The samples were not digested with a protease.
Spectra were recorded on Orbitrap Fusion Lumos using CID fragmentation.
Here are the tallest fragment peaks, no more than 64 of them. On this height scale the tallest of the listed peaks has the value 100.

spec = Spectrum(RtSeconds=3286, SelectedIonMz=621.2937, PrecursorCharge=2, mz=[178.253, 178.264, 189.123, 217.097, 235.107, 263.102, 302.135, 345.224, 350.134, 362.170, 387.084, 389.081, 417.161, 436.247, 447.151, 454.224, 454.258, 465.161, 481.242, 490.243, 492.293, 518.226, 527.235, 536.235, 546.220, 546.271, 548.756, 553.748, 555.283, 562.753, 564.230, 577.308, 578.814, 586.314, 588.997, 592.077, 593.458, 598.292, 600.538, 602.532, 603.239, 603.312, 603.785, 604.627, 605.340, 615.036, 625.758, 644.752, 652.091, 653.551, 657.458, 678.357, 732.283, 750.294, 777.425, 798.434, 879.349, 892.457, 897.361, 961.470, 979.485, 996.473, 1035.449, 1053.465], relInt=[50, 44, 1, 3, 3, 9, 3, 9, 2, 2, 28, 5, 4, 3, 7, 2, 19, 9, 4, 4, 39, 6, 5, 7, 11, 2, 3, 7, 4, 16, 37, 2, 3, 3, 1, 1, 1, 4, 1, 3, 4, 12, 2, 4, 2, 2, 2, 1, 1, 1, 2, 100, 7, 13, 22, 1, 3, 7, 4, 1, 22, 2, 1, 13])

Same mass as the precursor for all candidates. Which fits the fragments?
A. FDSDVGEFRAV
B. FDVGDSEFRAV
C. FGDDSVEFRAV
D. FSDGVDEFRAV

It is A, FDSDVGEFRAV. Looking at matched b and y ions, we get 17 for A, 12 for B, 8 for C and 11 for D.

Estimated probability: 0.99
Assignments: 189.12 y2+ | 235.11 a2+ | 263.10 b2+ | 302.14 int(SDV) | 345.22 y3+ | 350.13 b3+ | 417.16 int(DSDV) | 447.15 b4-H2O+ | 465.16 b4+ | 481.24 y9-H2O++ | 490.24 y9++ | 492.29 y4+ | 518.23 b9-H2O++ | 527.24 b9++ | 536.24 a5+ | 546.22 b5-H2O+ | 553.75 b10-H2O++ | 562.75 b10++ | 564.23 b5+ | 603.24 b6-H2O+ | 678.36 y6+ | 732.28 b7-H2O+ | 750.29 b7+ | 777.43 y7+ | 879.35 b8-H2O+ | 892.46 y8+ | 897.36 b8+ | 961.47 y9-H2O+ | 979.49 y9+ | 1035.45 b9-H2O+ | 1053.47 b9+